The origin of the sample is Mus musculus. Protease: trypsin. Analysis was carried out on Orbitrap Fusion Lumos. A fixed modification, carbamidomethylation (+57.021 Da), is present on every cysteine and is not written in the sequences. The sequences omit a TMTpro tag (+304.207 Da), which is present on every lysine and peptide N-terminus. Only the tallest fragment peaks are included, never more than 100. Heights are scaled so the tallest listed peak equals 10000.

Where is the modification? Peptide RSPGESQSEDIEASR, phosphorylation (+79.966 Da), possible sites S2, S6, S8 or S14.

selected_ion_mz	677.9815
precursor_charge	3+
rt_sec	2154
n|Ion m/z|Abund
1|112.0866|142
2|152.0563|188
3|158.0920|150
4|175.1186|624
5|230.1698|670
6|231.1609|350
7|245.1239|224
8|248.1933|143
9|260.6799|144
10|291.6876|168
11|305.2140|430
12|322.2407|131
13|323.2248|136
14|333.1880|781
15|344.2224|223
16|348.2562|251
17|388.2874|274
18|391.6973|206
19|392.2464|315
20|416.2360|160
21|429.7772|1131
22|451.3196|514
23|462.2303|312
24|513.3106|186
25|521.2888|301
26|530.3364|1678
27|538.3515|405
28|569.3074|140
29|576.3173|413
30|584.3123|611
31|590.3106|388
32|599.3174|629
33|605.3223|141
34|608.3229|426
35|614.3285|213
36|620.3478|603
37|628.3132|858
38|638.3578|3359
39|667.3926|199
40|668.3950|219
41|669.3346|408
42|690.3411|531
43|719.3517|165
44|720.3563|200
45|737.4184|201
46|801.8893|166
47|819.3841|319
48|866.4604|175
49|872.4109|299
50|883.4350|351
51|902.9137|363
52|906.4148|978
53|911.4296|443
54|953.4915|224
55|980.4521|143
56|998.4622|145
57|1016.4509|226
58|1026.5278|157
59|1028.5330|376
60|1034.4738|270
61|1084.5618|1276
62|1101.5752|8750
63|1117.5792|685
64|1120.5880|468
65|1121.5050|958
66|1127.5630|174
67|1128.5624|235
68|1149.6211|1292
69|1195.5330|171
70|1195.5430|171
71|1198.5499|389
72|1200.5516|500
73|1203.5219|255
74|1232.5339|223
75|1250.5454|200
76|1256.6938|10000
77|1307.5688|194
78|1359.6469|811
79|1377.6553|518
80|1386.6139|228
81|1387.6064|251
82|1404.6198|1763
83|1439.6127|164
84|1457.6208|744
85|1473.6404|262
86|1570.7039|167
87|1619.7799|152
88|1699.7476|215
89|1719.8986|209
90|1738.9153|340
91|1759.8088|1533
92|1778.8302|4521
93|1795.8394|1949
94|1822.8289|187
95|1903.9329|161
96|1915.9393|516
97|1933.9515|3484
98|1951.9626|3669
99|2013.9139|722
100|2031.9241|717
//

Localized to S2: RS(ph)PGESQSEDIEASR. Ion evidence (b(2) at 628.3132, y(10) at 1121.5050 and y(13) at 1404.6198) fits S2, not S6. The ion evidence from y(8) at 906.4148, y(10) at 1121.5050 and y(13) at 1404.6198 matches a modified S2 and not a modification on S8. Ion(s) y(8) at 906.4148, y(10) at 1121.5050 and y(13) at 1404.6198: match for S2, no match for S14.

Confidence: secure
Annotation:
| m/z | ion |
|---|---|
| 112.0866 | Imm-R-NH3 |
| 158.0920 | y(1)-NH3 |
| 175.1186 | y(1) |
| 231.1609 | b(1)++ |
| 245.1239 | y(2)-NH3 |
| 305.2140 | tag ion |
| 333.1880 | y(3) |
| 391.6973 | b(4)++ |
| 462.2303 | y(4) |
| 530.3364 | b(2)-H3PO4 |
| 628.3132 | b(2) |
| 690.3411 | y(6) |
| 819.3841 | y(7) |
| 883.4350 | a(5) |
| 906.4148 | y(8) |
| 911.4296 | b(5) |
| 980.4521 | b(6)-H2O |
| 998.4622 | b(6) |
| 1034.4738 | y(9) |
| 1121.5050 | y(10) |
| 1195.5430 | b(8)-H2O |
| 1232.5339 | y(11)-H2O |
| 1250.5454 | y(11) |
| 1307.5688 | y(12) |
| 1359.6469 | b(10)-H3PO4 |
| 1386.6139 | y(13)-H2O |
| 1387.6064 | y(13)-NH3 |
| 1404.6198 | y(13) |
| 1439.6127 | b(10)-H2O |
| 1457.6208 | b(10) |
| 1473.6404 | y(14)-H3PO4 |
| 1570.7039 | b(11) |
| 1699.7476 | b(12) |
| 2031.9241 | precursor |